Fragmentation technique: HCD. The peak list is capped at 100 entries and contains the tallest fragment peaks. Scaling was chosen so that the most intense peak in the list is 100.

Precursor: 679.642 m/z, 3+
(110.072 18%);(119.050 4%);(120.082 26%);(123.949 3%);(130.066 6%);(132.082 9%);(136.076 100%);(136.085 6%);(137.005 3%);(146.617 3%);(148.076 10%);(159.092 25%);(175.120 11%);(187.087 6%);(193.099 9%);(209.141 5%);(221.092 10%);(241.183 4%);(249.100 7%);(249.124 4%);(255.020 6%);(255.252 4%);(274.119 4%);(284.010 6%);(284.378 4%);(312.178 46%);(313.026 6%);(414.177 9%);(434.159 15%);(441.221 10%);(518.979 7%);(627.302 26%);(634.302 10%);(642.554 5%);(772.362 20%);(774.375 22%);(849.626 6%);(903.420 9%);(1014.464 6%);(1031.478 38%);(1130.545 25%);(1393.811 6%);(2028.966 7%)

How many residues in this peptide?
Its length is 15 residues.

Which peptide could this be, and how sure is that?
YGSWFEHVQEFWEHR - 99%

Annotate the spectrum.
110.07 immonium H; 120.08 immonium F; 136.08 immonium Y; 159.09 immonium W; 175.12 y1; 193.10 a2; 221.09 b2; 274.12 int(SW); 312.18 y2; 414.18 int(FEH); 441.22 y3; 627.30 y4; 634.30 y9 2+; 772.36 y11 2+; 774.38 y5; 903.42 y6; 1014.46 y7-NH3; 1031.48 y7; 1130.55 y8

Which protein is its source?
Sulfotransferase 4A1 (SULT4A1, Q9BR01), residues 172 to 186.

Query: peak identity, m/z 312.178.
m/z 312.178 = y2; the last 2 residues (HR), charge 1+.

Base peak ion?
m/z 136.076, ion immonium Y, the immonium ion of tyrosine.